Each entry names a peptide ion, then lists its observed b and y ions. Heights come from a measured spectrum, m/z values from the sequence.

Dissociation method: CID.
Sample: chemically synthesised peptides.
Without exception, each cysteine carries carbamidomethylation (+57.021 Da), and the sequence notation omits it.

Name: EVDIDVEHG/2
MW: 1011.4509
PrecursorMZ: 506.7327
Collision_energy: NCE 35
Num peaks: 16
213.098 40 y2
229.118 50 b2
335.164 20 y6++
342.141 160 y3
344.145 40 b3
392.677 120 y7++
441.209 220 y4
442.211 70 y8++
457.229 90 b4
469.217 290 b8++
556.236 999 y5
572.256 20 b5
669.320 90 y6
671.325 30 b6
784.347 150 y7
800.367 20 b7

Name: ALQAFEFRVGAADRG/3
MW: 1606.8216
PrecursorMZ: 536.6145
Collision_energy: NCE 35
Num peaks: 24
185.128 60 b2
232.140 20 y2
313.187 100 b3
323.169 10 y7++
347.167 30 y3
384.224 100 b4
401.220 90 y8++
418.204 70 y4
474.754 190 y9++
482.256 290 b8++
489.242 70 y5
546.263 200 y6
560.301 70 b10++
595.819 40 b11++
612.810 689 y11++
631.338 50 b12++
645.331 110 y7
648.328 539 y12++
660.335 50 b6
688.852 20 b13++
712.357 999 y13++
768.900 10 y14++
807.404 10 b7
963.505 10 b8

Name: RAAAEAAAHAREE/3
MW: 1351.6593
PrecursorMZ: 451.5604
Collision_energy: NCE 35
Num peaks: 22
277.103 20 y2
285.653 100 b6++
299.183 10 b3
321.154 979 y5++
356.672 400 y6++
370.220 60 b4
392.191 170 y7++
425.220 310 b9++
427.709 490 y8++
433.204 180 y3
460.738 30 b10++
499.262 500 b5
504.241 819 y4
538.789 60 b11++
563.268 30 y11++
570.299 430 b6
598.786 40 y12++
603.310 80 b12++
641.337 999 b7
712.337 829 y6
783.374 60 y7
854.411 10 y8

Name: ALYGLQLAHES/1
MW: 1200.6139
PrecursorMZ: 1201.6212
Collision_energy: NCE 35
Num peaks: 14
372.151 20 y3
405.213 10 b4
443.188 20 y4
518.297 20 b5
556.273 50 y5
646.356 50 b6
684.331 30 y6
759.440 90 b7
797.415 20 y7
830.477 150 b8
854.437 90 y8
967.536 480 b9
1017.500 110 y9
1096.579 999 b10

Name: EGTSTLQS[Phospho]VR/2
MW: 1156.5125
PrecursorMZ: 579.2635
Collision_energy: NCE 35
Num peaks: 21
175.119 150 y1
187.071 10 b2
274.187 220 y2
288.119 40 b3
375.151 30 b4
392.192 40 y6++
435.708 90 y7++
441.186 999 y3
476.199 100 b5
486.232 290 y8++
514.742 140 y9++
569.244 889 y4
589.283 20 b6
682.328 549 y5
717.341 60 b7
783.376 290 y6
870.408 160 y7
884.340 30 b8
971.456 10 y8
983.408 30 b9
1028.477 40 y9

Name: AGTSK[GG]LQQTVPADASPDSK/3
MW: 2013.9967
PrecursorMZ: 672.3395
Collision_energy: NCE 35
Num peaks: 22
234.145 20 y2
444.209 480 y9++
446.225 20 y4
493.743 20 y10++
515.270 50 b9++
533.257 50 y5
559.283 50 b5
564.804 460 b10++
604.294 30 y6
608.296 20 y12++
719.321 40 y7
728.868 20 y14++
741.881 10 b14++
785.397 20 b15++
790.358 20 y8
800.426 40 b7
887.411 999 y9
891.437 20 b17++
928.485 10 b8
986.479 10 y10
1029.532 10 b9
1128.601 150 b10

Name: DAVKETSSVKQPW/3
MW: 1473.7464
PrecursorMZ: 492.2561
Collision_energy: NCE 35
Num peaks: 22
187.071 161 b2
205.097 129 y1
286.140 64 b3
302.150 354 y2
329.190 161 y5++
366.182 64 b7++
372.706 387 y6++
409.698 32 b8++
416.222 64 y7++
430.208 64 y3
459.232 129 b9++
558.303 741 y4
587.309 419 b11++
595.314 193 y10++
635.836 644 b12++
644.848 999 y11++
657.372 226 y5
731.357 290 b7
744.404 193 y6
818.389 193 b8
917.457 32 b9
1045.552 64 b10